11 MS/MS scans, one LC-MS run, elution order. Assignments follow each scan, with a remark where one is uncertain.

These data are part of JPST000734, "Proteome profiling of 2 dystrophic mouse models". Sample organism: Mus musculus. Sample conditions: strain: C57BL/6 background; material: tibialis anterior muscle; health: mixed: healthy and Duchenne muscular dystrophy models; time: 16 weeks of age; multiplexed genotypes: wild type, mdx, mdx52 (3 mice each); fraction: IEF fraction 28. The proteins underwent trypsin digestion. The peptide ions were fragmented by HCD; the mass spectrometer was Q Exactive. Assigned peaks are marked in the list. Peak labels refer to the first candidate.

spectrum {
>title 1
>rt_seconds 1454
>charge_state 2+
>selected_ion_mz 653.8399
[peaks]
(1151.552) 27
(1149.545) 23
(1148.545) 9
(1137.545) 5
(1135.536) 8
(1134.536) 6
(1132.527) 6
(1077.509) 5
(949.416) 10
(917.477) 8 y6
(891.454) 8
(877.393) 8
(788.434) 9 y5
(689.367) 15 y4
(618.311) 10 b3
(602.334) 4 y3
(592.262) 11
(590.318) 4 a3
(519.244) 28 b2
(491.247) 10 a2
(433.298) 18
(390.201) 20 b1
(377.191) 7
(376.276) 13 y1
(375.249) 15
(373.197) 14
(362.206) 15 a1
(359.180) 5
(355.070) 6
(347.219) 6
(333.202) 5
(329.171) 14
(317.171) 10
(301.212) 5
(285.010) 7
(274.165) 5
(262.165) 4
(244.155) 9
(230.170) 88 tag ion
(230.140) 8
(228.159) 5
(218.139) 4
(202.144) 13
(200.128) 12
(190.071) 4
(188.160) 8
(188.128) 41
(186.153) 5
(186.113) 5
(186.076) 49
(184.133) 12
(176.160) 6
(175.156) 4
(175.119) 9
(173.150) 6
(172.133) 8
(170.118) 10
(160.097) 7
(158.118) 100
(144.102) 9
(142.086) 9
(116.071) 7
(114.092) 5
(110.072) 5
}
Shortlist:
* [TMT6plex]-C[Carbamidomethyl]EVSD[Dehydrated]EK[TMT6plex] (fair, 75%)
* [TMT6plex]-C[Carbamidomethyl]EVSDE[Dehydrated]K[TMT6plex] (speculative, 10%)
* other (speculative, 15%)
Positional isomers that this scan does not fully resolve.
Measured neutral mass: 1305.665 Da

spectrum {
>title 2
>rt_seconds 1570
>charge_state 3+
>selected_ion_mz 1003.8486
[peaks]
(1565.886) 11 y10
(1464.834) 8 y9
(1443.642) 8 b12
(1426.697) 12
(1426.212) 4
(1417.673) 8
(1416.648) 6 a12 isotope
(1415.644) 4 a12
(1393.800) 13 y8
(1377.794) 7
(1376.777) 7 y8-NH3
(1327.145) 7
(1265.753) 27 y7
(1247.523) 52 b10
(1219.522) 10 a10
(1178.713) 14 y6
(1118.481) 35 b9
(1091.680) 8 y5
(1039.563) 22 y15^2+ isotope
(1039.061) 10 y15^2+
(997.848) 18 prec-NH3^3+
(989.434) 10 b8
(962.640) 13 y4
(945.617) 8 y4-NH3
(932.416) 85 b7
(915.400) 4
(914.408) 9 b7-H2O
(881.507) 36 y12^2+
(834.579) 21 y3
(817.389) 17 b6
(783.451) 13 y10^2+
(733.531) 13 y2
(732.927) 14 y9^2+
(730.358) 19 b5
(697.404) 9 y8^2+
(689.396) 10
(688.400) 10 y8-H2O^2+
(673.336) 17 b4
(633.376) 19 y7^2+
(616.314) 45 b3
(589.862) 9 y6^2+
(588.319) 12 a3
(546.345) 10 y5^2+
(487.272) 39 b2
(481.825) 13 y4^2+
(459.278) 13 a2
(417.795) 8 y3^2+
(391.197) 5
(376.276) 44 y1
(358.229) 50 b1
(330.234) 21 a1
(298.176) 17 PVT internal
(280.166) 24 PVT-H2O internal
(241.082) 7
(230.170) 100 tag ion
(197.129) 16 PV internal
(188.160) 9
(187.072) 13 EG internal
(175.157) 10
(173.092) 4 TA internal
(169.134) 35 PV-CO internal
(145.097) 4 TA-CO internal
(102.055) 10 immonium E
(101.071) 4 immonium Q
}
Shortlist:
* [TMT6plex]-QEEGGSDGEEPVTAQSSEQTK[TMT6plex]K[TMT6plex] as its M+1 isotope (firm, 99%)
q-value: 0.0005; Measured neutral mass: 3008.524 Da (M+1 peak); Residues whose order the peaks leave open: P11-V12

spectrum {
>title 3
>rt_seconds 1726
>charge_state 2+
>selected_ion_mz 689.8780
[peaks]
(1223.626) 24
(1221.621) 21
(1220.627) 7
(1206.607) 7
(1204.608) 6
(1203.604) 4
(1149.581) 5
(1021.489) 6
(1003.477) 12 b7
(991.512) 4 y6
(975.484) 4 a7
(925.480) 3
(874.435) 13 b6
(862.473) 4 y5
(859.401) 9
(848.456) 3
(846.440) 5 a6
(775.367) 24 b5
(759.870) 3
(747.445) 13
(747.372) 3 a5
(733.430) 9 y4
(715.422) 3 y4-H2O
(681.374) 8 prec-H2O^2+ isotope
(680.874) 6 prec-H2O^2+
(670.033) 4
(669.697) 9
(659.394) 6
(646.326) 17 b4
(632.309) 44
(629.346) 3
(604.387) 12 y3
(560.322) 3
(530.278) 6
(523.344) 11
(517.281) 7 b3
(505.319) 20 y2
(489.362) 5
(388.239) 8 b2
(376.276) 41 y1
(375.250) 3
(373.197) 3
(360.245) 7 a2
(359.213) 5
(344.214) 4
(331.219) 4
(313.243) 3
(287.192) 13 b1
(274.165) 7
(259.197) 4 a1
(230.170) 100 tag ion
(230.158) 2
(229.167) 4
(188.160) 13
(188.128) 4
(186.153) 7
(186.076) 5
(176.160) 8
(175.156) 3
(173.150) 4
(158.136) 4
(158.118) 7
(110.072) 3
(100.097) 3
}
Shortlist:
* [TMT6plex]-GTED[Methyl]EVEK[TMT6plex] (tentative, 45%)
* [TMT6plex]-GTEDE[Methyl]VEK[TMT6plex] (tentative, 40%)
* other (speculative, 15%)
Positional isomers that this scan does not fully resolve.
Measured neutral mass: 1377.741 Da

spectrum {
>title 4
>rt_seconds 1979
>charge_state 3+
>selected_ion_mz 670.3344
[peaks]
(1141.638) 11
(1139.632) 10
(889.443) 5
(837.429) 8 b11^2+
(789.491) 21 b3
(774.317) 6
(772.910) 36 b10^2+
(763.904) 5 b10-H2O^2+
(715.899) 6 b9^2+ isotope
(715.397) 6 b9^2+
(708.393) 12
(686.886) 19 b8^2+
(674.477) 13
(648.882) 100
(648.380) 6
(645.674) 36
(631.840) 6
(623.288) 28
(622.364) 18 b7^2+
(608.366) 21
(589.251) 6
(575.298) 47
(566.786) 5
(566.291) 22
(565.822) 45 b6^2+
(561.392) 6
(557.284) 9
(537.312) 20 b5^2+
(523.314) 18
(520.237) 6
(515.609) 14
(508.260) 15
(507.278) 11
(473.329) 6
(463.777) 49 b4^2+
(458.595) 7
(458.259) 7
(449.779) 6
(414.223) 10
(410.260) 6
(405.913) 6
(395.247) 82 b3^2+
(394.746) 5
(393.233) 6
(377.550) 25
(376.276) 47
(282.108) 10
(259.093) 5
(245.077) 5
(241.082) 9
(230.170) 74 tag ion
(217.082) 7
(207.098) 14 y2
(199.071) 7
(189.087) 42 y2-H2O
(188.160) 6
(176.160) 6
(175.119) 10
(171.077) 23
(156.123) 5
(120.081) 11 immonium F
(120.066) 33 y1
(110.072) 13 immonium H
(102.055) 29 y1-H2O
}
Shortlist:
* [TMT6plex]-SK[TMT6plex]DHFGLEGDEEST (firm, 99%)
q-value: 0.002; Measured neutral mass: 2007.981 Da; Residues whose order the peaks leave open: S1-D3

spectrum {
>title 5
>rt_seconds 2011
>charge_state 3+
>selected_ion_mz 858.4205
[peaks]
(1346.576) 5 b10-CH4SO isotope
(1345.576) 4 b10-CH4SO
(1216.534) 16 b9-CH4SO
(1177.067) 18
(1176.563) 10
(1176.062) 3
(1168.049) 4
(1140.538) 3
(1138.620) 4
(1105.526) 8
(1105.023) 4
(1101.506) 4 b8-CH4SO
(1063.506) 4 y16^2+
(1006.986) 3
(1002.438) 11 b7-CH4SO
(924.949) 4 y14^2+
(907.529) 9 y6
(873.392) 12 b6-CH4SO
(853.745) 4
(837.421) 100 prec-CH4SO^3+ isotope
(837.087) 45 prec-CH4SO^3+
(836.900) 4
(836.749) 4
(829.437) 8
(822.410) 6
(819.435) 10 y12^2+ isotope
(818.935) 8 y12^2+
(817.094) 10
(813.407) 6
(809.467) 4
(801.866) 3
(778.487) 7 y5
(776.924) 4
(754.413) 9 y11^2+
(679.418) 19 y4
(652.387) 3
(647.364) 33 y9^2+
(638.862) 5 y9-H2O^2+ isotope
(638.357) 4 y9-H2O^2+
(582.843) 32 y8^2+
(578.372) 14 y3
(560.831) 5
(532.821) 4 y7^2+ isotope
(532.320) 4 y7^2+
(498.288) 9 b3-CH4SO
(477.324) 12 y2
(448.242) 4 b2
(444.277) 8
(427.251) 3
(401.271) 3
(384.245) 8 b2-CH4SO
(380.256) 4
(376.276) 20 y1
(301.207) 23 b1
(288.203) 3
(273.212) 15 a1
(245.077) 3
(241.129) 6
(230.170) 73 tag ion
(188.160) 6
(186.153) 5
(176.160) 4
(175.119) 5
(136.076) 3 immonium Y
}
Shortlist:
* [TMT6plex]-AM[Oxidation]NYD[Dehydrated]DEVDETREVTTTK[TMT6plex] (tentative, 45%)
* [TMT6plex]-AM[Oxidation]NYDD[Dehydrated]EVDETREVTTTK[TMT6plex] (tentative, 45%)
* other (speculative, 10%)
Positional isomers that this scan does not fully resolve.
Measured neutral mass: 2572.240 Da

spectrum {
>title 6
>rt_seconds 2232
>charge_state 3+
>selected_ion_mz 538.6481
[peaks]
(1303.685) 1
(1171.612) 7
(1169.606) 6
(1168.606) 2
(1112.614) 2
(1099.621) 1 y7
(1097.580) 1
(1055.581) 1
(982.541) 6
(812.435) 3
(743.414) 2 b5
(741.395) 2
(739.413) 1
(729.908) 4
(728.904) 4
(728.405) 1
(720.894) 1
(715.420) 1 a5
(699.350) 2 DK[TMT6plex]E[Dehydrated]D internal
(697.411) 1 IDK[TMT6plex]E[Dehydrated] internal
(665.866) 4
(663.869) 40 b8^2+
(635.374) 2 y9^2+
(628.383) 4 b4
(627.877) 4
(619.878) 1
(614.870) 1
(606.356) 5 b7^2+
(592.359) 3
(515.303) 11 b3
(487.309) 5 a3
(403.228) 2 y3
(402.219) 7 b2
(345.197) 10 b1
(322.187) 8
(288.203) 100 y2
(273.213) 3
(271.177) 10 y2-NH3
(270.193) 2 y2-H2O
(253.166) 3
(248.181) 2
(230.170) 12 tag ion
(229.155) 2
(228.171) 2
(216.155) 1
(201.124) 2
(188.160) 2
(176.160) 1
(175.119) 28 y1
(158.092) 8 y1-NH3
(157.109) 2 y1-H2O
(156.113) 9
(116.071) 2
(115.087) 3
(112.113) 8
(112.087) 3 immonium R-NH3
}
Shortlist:
* [TMT6plex]-DGIIDK[TMT6plex]E[Dehydrated]DLR (fair, 65%)
* [TMT6plex]-DGIID[Dehydrated]K[TMT6plex]EDLR (speculative, 20%)
* [TMT6plex]-DGIIDK[TMT6plex]ED[Dehydrated]LR (speculative, 5%)
Positional isomers that this scan does not fully resolve.
Measured neutral mass: 1612.922 Da

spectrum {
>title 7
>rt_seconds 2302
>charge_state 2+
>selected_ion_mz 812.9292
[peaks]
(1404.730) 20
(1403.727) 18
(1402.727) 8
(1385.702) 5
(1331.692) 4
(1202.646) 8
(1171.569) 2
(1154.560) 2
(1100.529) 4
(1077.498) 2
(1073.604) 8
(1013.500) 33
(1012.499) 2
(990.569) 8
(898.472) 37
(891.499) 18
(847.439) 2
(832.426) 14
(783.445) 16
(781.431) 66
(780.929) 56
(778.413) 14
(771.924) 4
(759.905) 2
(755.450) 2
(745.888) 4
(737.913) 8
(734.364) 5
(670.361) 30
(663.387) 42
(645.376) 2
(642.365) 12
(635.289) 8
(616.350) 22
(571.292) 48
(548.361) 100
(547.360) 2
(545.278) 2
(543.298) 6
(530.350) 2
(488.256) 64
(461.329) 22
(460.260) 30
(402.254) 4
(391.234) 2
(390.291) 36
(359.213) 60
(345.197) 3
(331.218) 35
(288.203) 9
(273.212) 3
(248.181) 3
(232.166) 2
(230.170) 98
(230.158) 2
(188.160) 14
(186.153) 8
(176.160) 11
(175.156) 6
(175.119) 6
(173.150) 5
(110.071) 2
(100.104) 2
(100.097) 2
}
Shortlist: unassigned
Measured neutral mass: 1623.844 Da

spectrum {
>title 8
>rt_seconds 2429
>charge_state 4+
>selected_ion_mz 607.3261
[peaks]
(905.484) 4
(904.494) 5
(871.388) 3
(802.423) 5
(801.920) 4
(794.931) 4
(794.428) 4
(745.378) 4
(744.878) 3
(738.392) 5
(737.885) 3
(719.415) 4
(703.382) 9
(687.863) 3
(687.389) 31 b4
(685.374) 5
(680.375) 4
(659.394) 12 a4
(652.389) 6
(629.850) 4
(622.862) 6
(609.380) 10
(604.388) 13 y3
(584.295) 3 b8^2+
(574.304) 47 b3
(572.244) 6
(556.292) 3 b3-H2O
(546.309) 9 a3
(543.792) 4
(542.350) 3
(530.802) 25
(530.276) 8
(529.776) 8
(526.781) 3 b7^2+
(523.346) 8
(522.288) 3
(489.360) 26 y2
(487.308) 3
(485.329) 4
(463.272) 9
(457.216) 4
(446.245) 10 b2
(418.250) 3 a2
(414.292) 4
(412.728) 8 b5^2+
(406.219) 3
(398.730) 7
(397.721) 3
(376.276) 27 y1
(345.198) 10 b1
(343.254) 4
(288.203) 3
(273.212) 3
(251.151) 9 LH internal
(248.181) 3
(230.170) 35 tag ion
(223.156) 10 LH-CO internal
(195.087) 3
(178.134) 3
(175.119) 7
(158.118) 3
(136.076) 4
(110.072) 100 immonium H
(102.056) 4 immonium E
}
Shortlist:
* [TMT6plex]-DTQLHLDDALRGQ[Deamidated]EDLK[TMT6plex] (fair, 80%)
* other (speculative, 20%)
Measured neutral mass: 2425.275 Da

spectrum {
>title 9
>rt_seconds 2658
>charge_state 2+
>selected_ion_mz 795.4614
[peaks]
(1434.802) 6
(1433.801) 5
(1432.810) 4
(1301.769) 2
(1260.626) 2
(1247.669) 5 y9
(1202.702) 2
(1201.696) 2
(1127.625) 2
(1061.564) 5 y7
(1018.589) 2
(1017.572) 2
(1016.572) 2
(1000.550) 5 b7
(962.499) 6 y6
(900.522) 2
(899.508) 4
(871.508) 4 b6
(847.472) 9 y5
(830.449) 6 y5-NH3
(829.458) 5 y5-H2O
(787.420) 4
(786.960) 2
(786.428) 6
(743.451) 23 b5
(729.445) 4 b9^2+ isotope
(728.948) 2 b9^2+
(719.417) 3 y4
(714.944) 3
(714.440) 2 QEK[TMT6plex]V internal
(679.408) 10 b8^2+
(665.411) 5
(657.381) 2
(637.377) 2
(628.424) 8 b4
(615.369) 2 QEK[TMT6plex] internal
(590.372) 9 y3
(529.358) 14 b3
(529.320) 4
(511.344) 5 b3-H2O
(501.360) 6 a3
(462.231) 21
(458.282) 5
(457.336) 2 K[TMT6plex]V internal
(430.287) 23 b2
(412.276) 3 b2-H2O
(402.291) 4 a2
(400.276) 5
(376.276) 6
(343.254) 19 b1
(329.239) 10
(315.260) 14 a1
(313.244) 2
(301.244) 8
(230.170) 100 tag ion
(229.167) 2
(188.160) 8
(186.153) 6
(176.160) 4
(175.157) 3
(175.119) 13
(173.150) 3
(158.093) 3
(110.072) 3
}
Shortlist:
* [TMT6plex]-LSVVDQEK[TMT6plex]VD (firm, 99%)
Measured neutral mass: 1588.908 Da; Residues whose order the peaks leave open: none

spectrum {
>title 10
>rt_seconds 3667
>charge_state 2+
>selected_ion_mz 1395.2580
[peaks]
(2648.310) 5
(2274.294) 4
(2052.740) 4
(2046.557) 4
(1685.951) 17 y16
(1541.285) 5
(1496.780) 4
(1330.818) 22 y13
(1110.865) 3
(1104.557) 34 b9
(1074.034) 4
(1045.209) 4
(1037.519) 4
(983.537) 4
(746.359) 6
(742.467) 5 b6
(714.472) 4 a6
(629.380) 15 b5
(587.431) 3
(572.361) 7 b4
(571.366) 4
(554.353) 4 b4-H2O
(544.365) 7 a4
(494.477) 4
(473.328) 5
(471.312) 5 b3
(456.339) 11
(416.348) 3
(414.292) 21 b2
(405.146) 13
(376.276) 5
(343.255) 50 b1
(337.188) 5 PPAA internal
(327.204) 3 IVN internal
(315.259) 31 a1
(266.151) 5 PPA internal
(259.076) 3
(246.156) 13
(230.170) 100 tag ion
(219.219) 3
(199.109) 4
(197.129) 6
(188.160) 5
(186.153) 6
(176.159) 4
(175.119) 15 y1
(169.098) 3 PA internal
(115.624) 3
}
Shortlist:
* [TMT6plex]-LAGTGLC[Carbamidomethyl]SDPEEPGPPAAIIVNLLR (good, 90%)
Measured neutral mass: 2788.501 Da; Residues whose order the peaks leave open: C7-D9, P10-E12, P13-L24

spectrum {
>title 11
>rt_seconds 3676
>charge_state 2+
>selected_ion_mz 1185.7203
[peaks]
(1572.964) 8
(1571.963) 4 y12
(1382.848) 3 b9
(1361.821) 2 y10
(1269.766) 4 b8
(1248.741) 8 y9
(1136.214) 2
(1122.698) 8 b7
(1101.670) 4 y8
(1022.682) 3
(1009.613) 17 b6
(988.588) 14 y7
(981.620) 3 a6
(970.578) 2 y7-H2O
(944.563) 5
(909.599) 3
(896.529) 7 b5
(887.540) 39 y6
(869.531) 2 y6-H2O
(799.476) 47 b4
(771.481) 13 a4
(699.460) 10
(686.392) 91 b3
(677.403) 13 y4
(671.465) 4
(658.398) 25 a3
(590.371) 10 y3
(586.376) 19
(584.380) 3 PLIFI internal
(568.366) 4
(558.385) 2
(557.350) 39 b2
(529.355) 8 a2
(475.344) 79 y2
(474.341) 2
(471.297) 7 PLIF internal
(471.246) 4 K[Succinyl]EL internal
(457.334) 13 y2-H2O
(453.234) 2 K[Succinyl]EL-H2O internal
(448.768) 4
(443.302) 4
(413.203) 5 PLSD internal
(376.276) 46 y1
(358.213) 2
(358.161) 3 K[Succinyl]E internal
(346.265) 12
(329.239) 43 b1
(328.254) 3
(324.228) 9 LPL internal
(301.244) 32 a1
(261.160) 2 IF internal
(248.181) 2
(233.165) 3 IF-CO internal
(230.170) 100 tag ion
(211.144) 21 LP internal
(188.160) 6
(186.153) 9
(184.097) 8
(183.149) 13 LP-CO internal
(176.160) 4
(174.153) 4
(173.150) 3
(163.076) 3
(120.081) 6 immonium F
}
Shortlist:
* [TMT6plex]-VK[Succinyl]ELPLIFITPLSDVK[TMT6plex] (good, 85%)
* other (speculative, 15%)
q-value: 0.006; Measured neutral mass: 2369.426 Da; Residues whose order the peaks leave open: P11-L12